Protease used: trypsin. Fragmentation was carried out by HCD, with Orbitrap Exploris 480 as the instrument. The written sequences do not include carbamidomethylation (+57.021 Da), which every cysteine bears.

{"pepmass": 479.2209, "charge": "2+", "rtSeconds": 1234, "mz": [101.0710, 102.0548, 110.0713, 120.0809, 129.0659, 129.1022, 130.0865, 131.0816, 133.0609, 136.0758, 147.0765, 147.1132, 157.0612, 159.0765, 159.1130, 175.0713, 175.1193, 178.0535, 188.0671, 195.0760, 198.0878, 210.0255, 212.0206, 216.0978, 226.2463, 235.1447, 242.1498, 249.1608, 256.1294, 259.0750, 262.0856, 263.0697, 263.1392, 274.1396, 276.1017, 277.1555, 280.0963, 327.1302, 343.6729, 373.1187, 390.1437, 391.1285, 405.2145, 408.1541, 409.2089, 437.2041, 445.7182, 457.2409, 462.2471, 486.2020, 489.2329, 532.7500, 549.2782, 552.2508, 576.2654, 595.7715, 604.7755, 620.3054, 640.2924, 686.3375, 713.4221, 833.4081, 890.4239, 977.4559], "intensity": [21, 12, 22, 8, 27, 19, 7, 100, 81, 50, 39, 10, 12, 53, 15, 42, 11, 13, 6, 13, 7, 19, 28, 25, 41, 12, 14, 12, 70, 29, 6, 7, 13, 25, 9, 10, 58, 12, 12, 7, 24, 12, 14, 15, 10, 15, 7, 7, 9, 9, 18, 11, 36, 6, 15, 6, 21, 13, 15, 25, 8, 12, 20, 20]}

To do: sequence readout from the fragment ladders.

Precursor at m/z 479.2209 and 2+, hence neutral mass 956.427 Da.

For the y series, read from the C-terminus and start from water plus a proton (19.018):
y1 133.0609: +114.0431 = N
y2 280.0963: +147.0354 = M(+15.99)
y3 408.1541: +128.0578 = Q
The gap from the last y ion to the whole peptide (MH+) is 549.28, which corresponds to an unresolved gap

b series read N-terminus first; origin at a proton (1.007):
b2 175.0713: +174.0640 = a gap consistent with S + S
b3 274.1396: +99.0683 = V
b4 437.2041: +163.0645 = Y

Given the precursor mass, the b ion at 437.2041 and the y ion at 408.1541 break bonds that are 113.08 apart: L/I

Together the steps give <174.0640>VYLQM(+15.99)N, with each open stretch written as its mass. I and L are not distinguished.

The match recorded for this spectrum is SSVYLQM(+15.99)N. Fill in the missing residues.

- SS: calculated 174.064, observed 174.0640
Calculated mass 956.427 Da; observed 956.427 Da.

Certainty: firm, 99%
Matched peaks:
ion	m/z
immonium Q	101.0710
y1	133.0609
immonium Y	136.0758
a2	147.0765
b2-H2O	157.0612
b2	175.0713
y2-CH4SO	216.0978
b3-H2O	256.1294
y2-H2O	262.0856
y2-NH3	263.0697
b3	274.1396
y2	280.0963
y3-H2O	390.1437
y3-NH3	391.1285
internal-YLQ	405.2145
y3	408.1541
a4	409.2089
b4	437.2041
y4-CH4SO	457.2409
internal-YLQM(+15.99)	552.2508
y5-CH4SO	620.3054